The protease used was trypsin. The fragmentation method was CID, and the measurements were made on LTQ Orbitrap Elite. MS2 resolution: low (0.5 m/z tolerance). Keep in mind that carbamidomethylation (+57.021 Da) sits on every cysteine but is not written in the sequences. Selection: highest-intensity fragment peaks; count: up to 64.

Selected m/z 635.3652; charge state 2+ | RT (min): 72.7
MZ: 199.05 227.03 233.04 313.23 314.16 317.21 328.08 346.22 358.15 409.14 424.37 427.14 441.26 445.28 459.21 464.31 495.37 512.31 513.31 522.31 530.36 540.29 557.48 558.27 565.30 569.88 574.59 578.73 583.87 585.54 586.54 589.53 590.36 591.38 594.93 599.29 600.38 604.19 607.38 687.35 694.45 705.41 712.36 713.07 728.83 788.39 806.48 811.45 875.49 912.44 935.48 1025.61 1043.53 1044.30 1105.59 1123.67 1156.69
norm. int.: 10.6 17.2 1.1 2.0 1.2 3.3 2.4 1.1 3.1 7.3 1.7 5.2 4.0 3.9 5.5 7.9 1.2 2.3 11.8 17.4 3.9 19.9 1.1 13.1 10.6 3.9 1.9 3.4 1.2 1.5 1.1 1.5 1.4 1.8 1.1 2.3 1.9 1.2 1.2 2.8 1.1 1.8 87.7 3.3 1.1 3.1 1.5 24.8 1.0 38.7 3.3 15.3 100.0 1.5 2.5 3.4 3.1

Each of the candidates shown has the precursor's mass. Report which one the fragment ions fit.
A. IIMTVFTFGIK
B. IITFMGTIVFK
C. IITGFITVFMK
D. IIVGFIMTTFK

The answer is A.

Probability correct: 99%
Labelled peaks: y9 1043.53 | y6 712.36 | y8 912.44 | y7 811.45 | b5-H2O 540.29 | y9(2+) 522.31 | b2 227.03 | y9-H2O 1025.61 | b5 558.27 | y9-H2O(2+) 513.31 | y5 565.30 | a2 199.05 | y4 464.31 | b4 459.21 | b4-H2O 441.26 | y10-H2O(2+) 569.88 | a5 530.36 | y10(2+) 578.73 | b10 1123.67 | y3 317.21 | b8-H2O 935.48 | b3 358.15 | b7-H2O 788.39 | y10 1156.69 | b6-H2O 687.35 | b10-H2O 1105.59 | b6 705.41